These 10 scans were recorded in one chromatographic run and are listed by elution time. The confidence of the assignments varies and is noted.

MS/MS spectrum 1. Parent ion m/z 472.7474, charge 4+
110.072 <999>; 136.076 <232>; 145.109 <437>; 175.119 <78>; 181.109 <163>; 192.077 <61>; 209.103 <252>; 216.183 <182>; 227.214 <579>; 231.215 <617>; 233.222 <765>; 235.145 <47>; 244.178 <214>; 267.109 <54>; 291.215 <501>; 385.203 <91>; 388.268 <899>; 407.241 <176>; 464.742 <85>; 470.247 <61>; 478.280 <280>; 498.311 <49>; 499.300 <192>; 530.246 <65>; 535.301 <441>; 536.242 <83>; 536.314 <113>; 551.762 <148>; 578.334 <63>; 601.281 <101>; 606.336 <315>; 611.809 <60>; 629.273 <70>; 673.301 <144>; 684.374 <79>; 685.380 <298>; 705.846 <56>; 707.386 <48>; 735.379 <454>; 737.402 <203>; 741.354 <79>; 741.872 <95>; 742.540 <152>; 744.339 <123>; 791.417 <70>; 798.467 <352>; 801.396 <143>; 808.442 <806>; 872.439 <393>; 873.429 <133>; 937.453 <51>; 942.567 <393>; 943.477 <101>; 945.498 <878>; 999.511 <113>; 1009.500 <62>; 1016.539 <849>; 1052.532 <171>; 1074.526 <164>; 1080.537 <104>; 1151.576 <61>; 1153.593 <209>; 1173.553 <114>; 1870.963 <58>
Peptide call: no confident match

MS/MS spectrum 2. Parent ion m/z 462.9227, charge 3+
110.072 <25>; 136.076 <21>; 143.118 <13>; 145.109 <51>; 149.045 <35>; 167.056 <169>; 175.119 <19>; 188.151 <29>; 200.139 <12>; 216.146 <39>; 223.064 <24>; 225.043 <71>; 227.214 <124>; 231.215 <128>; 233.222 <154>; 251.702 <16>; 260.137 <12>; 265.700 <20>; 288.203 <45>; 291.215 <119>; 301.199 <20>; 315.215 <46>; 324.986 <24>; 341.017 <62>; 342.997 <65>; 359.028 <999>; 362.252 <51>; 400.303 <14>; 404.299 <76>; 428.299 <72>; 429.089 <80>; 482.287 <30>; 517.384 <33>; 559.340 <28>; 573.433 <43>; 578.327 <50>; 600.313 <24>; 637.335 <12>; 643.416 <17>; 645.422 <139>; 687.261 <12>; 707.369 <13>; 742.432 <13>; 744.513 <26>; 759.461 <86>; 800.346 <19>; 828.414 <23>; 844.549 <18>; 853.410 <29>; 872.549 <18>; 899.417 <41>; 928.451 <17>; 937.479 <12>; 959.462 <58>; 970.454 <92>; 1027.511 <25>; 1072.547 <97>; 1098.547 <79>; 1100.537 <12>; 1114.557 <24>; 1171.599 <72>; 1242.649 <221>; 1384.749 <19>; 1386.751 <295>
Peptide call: (itraq4)-AVLMVESEAK(itraq4) and a sodium ion in place of a proton (+21.982 Da), position not fixed by the fragments (prob. 0.90)
Annotated peaks:
110.072 <25> = none; 136.076 <21> = none; 143.118 <13> = none; 145.109 <51> = tag ion; 149.045 <35> = none; 167.056 <169> = none; 175.119 <19> = none; 188.151 <29> = a1; 200.139 <12> = none; 216.146 <39> = b1; 223.064 <24> = none; 225.043 <71> = none; 227.214 <124> = none; 231.215 <128> = none; 233.222 <154> = none; 251.702 <16> = none; 260.137 <12> = none; 265.700 <20> = none; 288.203 <45> = none; 291.215 <119> = y1; 301.199 <20> = none; 315.215 <46> = b2; 324.986 <24> = none; 341.017 <62> = none; 342.997 <65> = none; 359.028 <999> = none; 362.252 <51> = y2; 400.303 <14> = a3; 404.299 <76> = none; 428.299 <72> = b3; 429.089 <80> = none; 482.287 <30> = none; 517.384 <33> = none; 559.340 <28> = b4; 573.433 <43> = none; 578.327 <50> = y4; 600.313 <24> = none; 637.335 <12> = none; 643.416 <17> = none; 645.422 <139> = none; 687.261 <12> = none; 707.369 <13> = none; 742.432 <13> = none; 744.513 <26> = none; 759.461 <86> = none; 800.346 <19> = none; 828.414 <23> = y6; 844.549 <18> = none; 853.410 <29> = none; 872.549 <18> = none; 899.417 <41> = none; 928.451 <17> = none; 937.479 <12> = none; 959.462 <58> = y7; 970.454 <92> = none; 1027.511 <25> = none; 1072.547 <97> = y8; 1098.547 <79> = none; 1100.537 <12> = none; 1114.557 <24> = none; 1171.599 <72> = none; 1242.649 <221> = none; 1384.749 <19> = none; 1386.751 <295> = parent

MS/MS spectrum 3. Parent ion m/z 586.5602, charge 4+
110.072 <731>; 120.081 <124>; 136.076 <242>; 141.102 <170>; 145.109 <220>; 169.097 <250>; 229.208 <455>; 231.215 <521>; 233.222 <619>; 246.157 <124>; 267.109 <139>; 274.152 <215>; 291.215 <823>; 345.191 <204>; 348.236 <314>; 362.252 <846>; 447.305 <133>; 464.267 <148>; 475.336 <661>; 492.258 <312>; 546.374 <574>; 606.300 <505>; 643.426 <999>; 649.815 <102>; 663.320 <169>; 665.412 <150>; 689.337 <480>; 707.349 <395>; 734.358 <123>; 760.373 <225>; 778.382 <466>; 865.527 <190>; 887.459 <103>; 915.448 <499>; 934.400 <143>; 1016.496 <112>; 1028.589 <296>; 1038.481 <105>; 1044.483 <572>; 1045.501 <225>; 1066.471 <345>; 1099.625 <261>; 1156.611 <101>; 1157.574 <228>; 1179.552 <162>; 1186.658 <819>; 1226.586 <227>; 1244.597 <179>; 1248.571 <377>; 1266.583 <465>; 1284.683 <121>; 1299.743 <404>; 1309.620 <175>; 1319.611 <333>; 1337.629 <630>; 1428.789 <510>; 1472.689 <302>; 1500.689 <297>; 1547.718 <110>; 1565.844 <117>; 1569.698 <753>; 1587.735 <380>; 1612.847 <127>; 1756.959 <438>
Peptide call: unassigned

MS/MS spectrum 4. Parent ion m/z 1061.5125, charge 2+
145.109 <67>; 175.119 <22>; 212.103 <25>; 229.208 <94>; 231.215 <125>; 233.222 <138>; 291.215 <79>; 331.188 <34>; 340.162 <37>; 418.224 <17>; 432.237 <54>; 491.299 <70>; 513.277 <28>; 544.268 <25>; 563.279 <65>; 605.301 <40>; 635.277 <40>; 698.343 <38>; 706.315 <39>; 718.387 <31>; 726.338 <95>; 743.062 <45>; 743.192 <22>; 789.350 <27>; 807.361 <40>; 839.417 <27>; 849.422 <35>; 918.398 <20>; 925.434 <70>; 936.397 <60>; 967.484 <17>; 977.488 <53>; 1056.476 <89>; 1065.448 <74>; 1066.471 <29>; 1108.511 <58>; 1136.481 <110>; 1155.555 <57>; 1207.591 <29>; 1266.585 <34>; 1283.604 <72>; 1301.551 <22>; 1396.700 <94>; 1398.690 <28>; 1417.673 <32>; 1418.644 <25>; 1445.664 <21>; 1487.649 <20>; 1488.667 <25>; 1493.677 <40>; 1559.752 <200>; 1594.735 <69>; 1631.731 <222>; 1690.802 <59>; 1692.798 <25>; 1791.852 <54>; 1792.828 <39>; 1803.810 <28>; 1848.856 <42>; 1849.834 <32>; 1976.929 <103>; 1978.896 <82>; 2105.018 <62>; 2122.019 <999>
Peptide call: (itraq4)-WTMYIQVMPEADAEK(itraq4) + a sodium ion in place of a proton (+21.982 Da) (site open) (prob. 0.90)
Annotated peaks:
145.109 <67> = tag ion; 175.119 <22> = none; 212.103 <25> = none; 229.208 <94> = none; 231.215 <125> = none; 233.222 <138> = none; 291.215 <79> = y1; 331.188 <34> = b1; 340.162 <37> = none; 418.224 <17> = none; 432.237 <54> = b2; 491.299 <70> = y3; 513.277 <28> = none; 544.268 <25> = none; 563.279 <65> = b3; 605.301 <40> = none; 635.277 <40> = none; 698.343 <38> = a4; 706.315 <39> = none; 718.387 <31> = none; 726.338 <95> = b4; 743.062 <45> = none; 743.192 <22> = none; 789.350 <27> = none; 807.361 <40> = none; 839.417 <27> = b5; 849.422 <35> = none; 918.398 <20> = none; 925.434 <70> = y7; 936.397 <60> = none; 967.484 <17> = b6; 977.488 <53> = none; 1056.476 <89> = y8; 1065.448 <74> = none; 1066.471 <29> = none; 1108.511 <58> = none; 1136.481 <110> = none; 1155.555 <57> = y9; 1207.591 <29> = none; 1266.585 <34> = y10-NH3; 1283.604 <72> = y10; 1301.551 <22> = none; 1396.700 <94> = y11; 1398.690 <28> = none; 1417.673 <32> = a10; 1418.644 <25> = none; 1445.664 <21> = b10; 1487.649 <20> = none; 1488.667 <25> = none; 1493.677 <40> = none; 1559.752 <200> = y12; 1594.735 <69> = none; 1631.731 <222> = b12; 1690.802 <59> = y13; 1692.798 <25> = none; 1791.852 <54> = y14; 1792.828 <39> = none; 1803.810 <28> = none; 1848.856 <42> = none; 1849.834 <32> = none; 1976.929 <103> = none; 1978.896 <82> = none; 2105.018 <62> = none; 2122.019 <999> = parent

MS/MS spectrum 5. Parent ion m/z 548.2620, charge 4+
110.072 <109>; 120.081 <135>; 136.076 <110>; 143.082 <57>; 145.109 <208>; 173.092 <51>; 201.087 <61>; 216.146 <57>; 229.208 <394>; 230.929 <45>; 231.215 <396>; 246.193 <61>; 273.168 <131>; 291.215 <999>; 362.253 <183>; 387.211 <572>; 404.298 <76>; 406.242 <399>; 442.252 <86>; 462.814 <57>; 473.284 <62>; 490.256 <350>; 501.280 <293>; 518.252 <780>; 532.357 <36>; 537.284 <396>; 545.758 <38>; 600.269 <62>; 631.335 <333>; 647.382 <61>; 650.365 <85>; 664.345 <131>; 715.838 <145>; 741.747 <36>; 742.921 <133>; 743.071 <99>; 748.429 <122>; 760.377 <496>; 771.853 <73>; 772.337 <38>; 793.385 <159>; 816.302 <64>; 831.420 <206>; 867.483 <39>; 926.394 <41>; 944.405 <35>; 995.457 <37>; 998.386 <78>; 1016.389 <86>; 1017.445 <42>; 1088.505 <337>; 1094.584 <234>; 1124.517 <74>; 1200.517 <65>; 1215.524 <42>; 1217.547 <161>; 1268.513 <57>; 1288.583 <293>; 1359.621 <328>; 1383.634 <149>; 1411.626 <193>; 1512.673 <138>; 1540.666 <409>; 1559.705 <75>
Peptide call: (itraq4)-QNMIEAAAEASEELMDK(itraq4) + a sodium ion in place of a proton (+21.982 Da) (site open) (prob. 0.90)
Annotated peaks:
110.072 <109> = none; 120.081 <135> = none; 136.076 <110> = none; 143.082 <57> = int. AA; 145.109 <208> = tag ion; 173.092 <51> = int. EA-CO; 201.087 <61> = int. EA; 216.146 <57> = none; 229.208 <394> = none; 230.929 <45> = none; 231.215 <396> = none; 246.193 <61> = none; 273.168 <131> = b1; 291.215 <999> = y1; 362.253 <183> = none; 387.211 <572> = b2; 404.298 <76> = none; 406.242 <399> = y2; 442.252 <86> = none; 462.814 <57> = none; 473.284 <62> = none; 490.256 <350> = a3; 501.280 <293> = none; 518.252 <780> = b3; 532.357 <36> = none; 537.284 <396> = y3; 545.758 <38> = none; 600.269 <62> = y9-H2O++; 631.335 <333> = b4; 647.382 <61> = none; 650.365 <85> = y4; 664.345 <131> = none; 715.838 <145> = y12++; 741.747 <36> = none; 742.921 <133> = none; 743.071 <99> = none; 748.429 <122> = none; 760.377 <496> = b5; 771.853 <73> = none; 772.337 <38> = none; 793.385 <159> = none; 816.302 <64> = none; 831.420 <206> = b6; 867.483 <39> = none; 926.394 <41> = none; 944.405 <35> = none; 995.457 <37> = none; 998.386 <78> = none; 1016.389 <86> = none; 1017.445 <42> = none; 1088.505 <337> = none; 1094.584 <234> = none; 1124.517 <74> = b9; 1200.517 <65> = y9-NH3; 1215.524 <42> = none; 1217.547 <161> = y9; 1268.513 <57> = none; 1288.583 <293> = y10; 1359.621 <328> = y11; 1383.634 <149> = a12; 1411.626 <193> = b12; 1512.673 <138> = a13; 1540.666 <409> = b13; 1559.705 <75> = y13

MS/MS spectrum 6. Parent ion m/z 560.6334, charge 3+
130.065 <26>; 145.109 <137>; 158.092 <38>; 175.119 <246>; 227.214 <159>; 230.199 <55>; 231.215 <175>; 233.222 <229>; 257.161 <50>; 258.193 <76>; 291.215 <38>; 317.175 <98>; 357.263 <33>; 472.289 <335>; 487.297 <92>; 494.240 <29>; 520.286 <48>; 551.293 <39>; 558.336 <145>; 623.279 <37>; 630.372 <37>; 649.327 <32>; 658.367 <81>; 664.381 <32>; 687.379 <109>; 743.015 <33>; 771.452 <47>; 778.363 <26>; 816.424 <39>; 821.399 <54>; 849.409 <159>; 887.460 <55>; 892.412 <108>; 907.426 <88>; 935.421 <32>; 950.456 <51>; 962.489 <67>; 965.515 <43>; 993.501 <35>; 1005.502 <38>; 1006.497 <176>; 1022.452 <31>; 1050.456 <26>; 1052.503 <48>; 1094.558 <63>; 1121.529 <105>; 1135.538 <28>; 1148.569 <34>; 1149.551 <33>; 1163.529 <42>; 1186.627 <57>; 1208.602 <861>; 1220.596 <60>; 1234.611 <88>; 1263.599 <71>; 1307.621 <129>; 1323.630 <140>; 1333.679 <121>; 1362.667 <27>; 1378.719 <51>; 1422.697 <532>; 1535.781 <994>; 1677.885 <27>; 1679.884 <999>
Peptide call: (itraq4)-IVDWLAEEAGGVVR plus a sodium ion in place of a proton (+21.982 Da), site not determined (prob. 0.90)
Annotated peaks:
130.065 <26> = none; 145.109 <137> = tag ion; 158.092 <38> = y1-NH3; 175.119 <246> = y1; 227.214 <159> = none; 230.199 <55> = a1; 231.215 <175> = none; 233.222 <229> = none; 257.161 <50> = y2-NH3; 258.193 <76> = b1; 291.215 <38> = none; 317.175 <98> = none; 357.263 <33> = b2; 472.289 <335> = b3; 487.297 <92> = y5; 494.240 <29> = none; 520.286 <48> = none; 551.293 <39> = none; 558.336 <145> = y6; 623.279 <37> = none; 630.372 <37> = a4; 649.327 <32> = none; 658.367 <81> = b4; 664.381 <32> = none; 687.379 <109> = y7; 743.015 <33> = none; 771.452 <47> = b5; 778.363 <26> = none; 816.424 <39> = none; 821.399 <54> = none; 849.409 <159> = none; 887.460 <55> = none; 892.412 <108> = y9-NH3; 907.426 <88> = none; 935.421 <32> = none; 950.456 <51> = none; 962.489 <67> = none; 965.515 <43> = none; 993.501 <35> = none; 1005.502 <38> = y10-NH3; 1006.497 <176> = none; 1022.452 <31> = none; 1050.456 <26> = none; 1052.503 <48> = none; 1094.558 <63> = none; 1121.529 <105> = none; 1135.538 <28> = none; 1148.569 <34> = none; 1149.551 <33> = none; 1163.529 <42> = none; 1186.627 <57> = none; 1208.602 <861> = y11; 1220.596 <60> = none; 1234.611 <88> = none; 1263.599 <71> = none; 1307.621 <129> = none; 1323.630 <140> = y12; 1333.679 <121> = none; 1362.667 <27> = none; 1378.719 <51> = none; 1422.697 <532> = y13; 1535.781 <994> = none; 1677.885 <27> = none; 1679.884 <999> = parent

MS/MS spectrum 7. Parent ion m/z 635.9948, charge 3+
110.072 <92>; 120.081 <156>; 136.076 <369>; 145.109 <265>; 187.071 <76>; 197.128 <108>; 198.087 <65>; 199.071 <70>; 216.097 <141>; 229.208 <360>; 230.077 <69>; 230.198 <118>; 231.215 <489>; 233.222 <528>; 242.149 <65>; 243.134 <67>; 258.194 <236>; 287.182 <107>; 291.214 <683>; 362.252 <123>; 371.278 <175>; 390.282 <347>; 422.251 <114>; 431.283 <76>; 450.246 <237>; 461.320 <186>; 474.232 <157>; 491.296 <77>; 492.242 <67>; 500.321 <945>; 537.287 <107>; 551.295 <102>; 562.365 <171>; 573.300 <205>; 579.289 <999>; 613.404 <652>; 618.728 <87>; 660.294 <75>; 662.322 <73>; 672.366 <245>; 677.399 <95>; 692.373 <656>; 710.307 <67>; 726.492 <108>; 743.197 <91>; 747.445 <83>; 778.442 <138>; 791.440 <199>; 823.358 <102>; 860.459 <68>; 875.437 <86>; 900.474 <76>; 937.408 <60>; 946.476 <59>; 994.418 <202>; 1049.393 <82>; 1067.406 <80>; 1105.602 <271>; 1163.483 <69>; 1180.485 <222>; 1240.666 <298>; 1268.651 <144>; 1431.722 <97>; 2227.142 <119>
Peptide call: unidentified

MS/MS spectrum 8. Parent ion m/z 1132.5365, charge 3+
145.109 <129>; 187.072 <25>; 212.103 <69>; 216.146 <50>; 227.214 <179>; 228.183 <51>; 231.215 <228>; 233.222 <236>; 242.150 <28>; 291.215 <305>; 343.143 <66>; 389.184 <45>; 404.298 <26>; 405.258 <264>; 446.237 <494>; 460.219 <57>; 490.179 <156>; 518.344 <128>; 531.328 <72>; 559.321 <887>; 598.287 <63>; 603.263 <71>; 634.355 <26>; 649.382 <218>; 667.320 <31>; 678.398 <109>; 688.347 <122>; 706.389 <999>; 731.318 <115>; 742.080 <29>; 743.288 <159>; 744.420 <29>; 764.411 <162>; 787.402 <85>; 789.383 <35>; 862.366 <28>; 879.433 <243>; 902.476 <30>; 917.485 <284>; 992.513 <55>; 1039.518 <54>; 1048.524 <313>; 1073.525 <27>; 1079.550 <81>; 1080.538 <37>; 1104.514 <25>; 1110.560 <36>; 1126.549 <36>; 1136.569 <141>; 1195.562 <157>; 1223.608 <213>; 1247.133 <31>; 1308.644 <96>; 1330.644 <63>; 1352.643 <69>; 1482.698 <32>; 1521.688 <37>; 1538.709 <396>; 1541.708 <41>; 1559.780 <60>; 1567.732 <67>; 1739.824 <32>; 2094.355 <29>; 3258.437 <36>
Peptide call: (itraq4)-ATELFPNMM(ox)LQMSSIGEESGSLDDMLNK(itraq4) picked at isotope +3 (prob. 0.95)
Mods: an iTRAQ 4-plex tag on the N-terminus, oxidation on M9 and an iTRAQ 4-plex tag on K28
Theoretical neutral mass: 3391.5899 Da
Annotated peaks:
145.109 <129> = tag ion; 187.072 <25> = int. GE; 212.103 <69> = int. PN; 216.146 <50> = b1; 227.214 <179> = none; 228.183 <51> = none; 231.215 <228> = none; 233.222 <236> = none; 242.150 <28> = int. LQ; 291.215 <305> = y1; 343.143 <66> = int. PNM; 389.184 <45> = int. M(ox)LQ; 404.298 <26> = none; 405.258 <264> = y2; 446.237 <494> = b3; 460.219 <57> = int. LQMS; 490.179 <156> = int. PNMM(ox); 518.344 <128> = y3; 531.328 <72> = a4; 559.321 <887> = b4; 598.287 <63> = none; 603.263 <71> = int. PNMM(ox)L; 634.355 <26> = none; 649.382 <218> = y4; 667.320 <31> = none; 678.398 <109> = a5; 688.347 <122> = none; 706.389 <999> = b5; 731.318 <115> = int. PNMM(ox)LQ; 742.080 <29> = none; 743.288 <159> = none; 744.420 <29> = none; 764.411 <162> = y5; 787.402 <85> = none; 789.383 <35> = none; 862.366 <28> = none; 879.433 <243> = y6; 902.476 <30> = none; 917.485 <284> = b7; 992.513 <55> = y7; 1039.518 <54> = none; 1048.524 <313> = b8; 1073.525 <27> = none; 1079.550 <81> = y8; 1080.538 <37> = none; 1104.514 <25> = none; 1110.560 <36> = none; 1126.549 <36> = none; 1136.569 <141> = y9; 1195.562 <157> = b9; 1223.608 <213> = y10; 1247.133 <31> = none; 1308.644 <96> = b10; 1330.644 <63> = none; 1352.643 <69> = y11; 1482.698 <32> = none; 1521.688 <37> = y13-NH3; 1538.709 <396> = y13; 1541.708 <41> = none; 1559.780 <60> = none; 1567.732 <67> = b12; 1739.824 <32> = none; 2094.355 <29> = none; 3258.437 <36> = none

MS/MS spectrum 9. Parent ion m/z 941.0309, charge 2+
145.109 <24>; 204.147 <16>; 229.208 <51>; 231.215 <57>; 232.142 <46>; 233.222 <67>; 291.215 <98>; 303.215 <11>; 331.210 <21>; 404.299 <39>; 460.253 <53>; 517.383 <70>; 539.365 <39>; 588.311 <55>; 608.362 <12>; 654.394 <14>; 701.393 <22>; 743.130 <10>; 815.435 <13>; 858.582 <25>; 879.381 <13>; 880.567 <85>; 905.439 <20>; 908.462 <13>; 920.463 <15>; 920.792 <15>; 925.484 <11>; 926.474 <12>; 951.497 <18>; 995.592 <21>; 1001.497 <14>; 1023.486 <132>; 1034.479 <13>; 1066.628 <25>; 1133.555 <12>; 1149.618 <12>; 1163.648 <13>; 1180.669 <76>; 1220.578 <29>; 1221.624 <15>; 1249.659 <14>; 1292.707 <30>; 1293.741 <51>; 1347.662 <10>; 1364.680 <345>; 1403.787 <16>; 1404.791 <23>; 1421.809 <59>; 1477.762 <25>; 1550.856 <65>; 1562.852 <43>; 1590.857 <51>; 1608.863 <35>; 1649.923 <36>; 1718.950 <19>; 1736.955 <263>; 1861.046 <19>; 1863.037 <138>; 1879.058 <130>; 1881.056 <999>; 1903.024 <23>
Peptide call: (itraq4)-SVEQLNADLLDLLK(itraq4), carrying a sodium ion in place of a proton (+21.982 Da) at an undetermined site (prob. 0.90)
Annotated peaks:
145.109 <24> = tag ion; 204.147 <16> = a1; 229.208 <51> = none; 231.215 <57> = none; 232.142 <46> = b1; 233.222 <67> = none; 291.215 <98> = y1; 303.215 <11> = a2; 331.210 <21> = b2; 404.299 <39> = y2; 460.253 <53> = b3; 517.383 <70> = y3; 539.365 <39> = none; 588.311 <55> = b4; 608.362 <12> = none; 654.394 <14> = y4; 701.393 <22> = b5; 743.130 <10> = none; 815.435 <13> = b6; 858.582 <25> = none; 879.381 <13> = none; 880.567 <85> = y6; 905.439 <20> = none; 908.462 <13> = none; 920.463 <15> = none; 920.792 <15> = none; 925.484 <11> = none; 926.474 <12> = none; 951.497 <18> = none; 995.592 <21> = y7; 1001.497 <14> = b8; 1023.486 <132> = none; 1034.479 <13> = none; 1066.628 <25> = y8; 1133.555 <12> = none; 1149.618 <12> = none; 1163.648 <13> = y9-NH3; 1180.669 <76> = y9; 1220.578 <29> = none; 1221.624 <15> = none; 1249.659 <14> = none; 1292.707 <30> = none; 1293.741 <51> = y10; 1347.662 <10> = b11-NH3; 1364.680 <345> = b11; 1403.787 <16> = none; 1404.791 <23> = y11-NH3; 1421.809 <59> = y11; 1477.762 <25> = b12; 1550.856 <65> = y12; 1562.852 <43> = a13; 1590.857 <51> = b13; 1608.863 <35> = none; 1649.923 <36> = y13; 1718.950 <19> = none; 1736.955 <263> = none; 1861.046 <19> = none; 1863.037 <138> = none; 1879.058 <130> = none; 1881.056 <999> = parent; 1903.024 <23> = none

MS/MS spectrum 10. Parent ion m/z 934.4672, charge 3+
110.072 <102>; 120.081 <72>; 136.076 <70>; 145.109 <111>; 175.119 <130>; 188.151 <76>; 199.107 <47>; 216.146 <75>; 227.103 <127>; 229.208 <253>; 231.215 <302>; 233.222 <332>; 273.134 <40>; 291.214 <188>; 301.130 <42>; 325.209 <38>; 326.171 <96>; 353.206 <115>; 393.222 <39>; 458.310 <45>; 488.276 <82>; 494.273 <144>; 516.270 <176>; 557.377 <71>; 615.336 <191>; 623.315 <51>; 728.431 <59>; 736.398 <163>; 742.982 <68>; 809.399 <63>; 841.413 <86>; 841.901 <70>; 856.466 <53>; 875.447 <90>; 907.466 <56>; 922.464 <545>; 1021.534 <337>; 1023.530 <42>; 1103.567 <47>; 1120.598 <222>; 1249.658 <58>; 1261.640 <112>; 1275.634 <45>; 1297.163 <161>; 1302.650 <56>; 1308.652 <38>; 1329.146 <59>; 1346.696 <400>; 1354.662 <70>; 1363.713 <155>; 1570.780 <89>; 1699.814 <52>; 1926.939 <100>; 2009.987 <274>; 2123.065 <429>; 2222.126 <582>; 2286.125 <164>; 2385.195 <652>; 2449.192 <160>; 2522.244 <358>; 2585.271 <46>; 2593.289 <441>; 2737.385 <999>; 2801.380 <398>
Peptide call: (itraq4)-AHYVLM(ox)NIETTPEVVGELETAFR and a sodium ion in place of a proton (+21.982 Da), position not fixed by the fragments (prob. 0.90)
Annotated peaks:
110.072 <102> = immonium H; 120.081 <72> = immonium F; 136.076 <70> = immonium Y; 145.109 <111> = tag ion; 175.119 <130> = y1; 188.151 <76> = a1; 199.107 <47> = none; 216.146 <75> = b1; 227.103 <127> = none; 229.208 <253> = none; 231.215 <302> = none; 233.222 <332> = none; 273.134 <40> = none; 291.214 <188> = none; 301.130 <42> = none; 325.209 <38> = a2; 326.171 <96> = int. PEV; 353.206 <115> = b2; 393.222 <39> = y3; 458.310 <45> = none; 488.276 <82> = a3; 494.273 <144> = y4; 516.270 <176> = b3; 557.377 <71> = none; 615.336 <191> = b4; 623.315 <51> = y5; 728.431 <59> = none; 736.398 <163> = y6; 742.982 <68> = none; 809.399 <63> = none; 841.413 <86> = none; 841.901 <70> = y15-NH3++; 856.466 <53> = none; 875.447 <90> = none; 907.466 <56> = none; 922.464 <545> = y8; 1021.534 <337> = y9; 1023.530 <42> = none; 1103.567 <47> = y10-NH3; 1120.598 <222> = y10; 1249.658 <58> = none; 1261.640 <112> = none; 1275.634 <45> = none; 1297.163 <161> = none; 1302.650 <56> = none; 1308.652 <38> = none; 1329.146 <59> = none; 1346.696 <400> = y12; 1354.662 <70> = b10; 1363.713 <155> = none; 1570.780 <89> = none; 1699.814 <52> = y15; 1926.939 <100> = y17; 2009.987 <274> = y18-CH4SO; 2123.065 <429> = y19-CH4SO; 2222.126 <582> = y20-CH4SO; 2286.125 <164> = y20; 2385.195 <652> = y21-CH4SO; 2449.192 <160> = y21; 2522.244 <358> = y22-CH4SO; 2585.271 <46> = none; 2593.289 <441> = none; 2737.385 <999> = none; 2801.380 <398> = parent

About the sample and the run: Sample species: Neisseria gonorrhoeae. The sample: material: cells; medium: GC agar; time: 20 h growth; extract: whole-cell lysate, tryptic peptides; itraq channels: reference strain ATCC 49226 (114) and three cephalosporin-resistant clinical isolates (115, 116, 117). Proteolytic enzyme: trypsin. Data were collected on Q Exactive.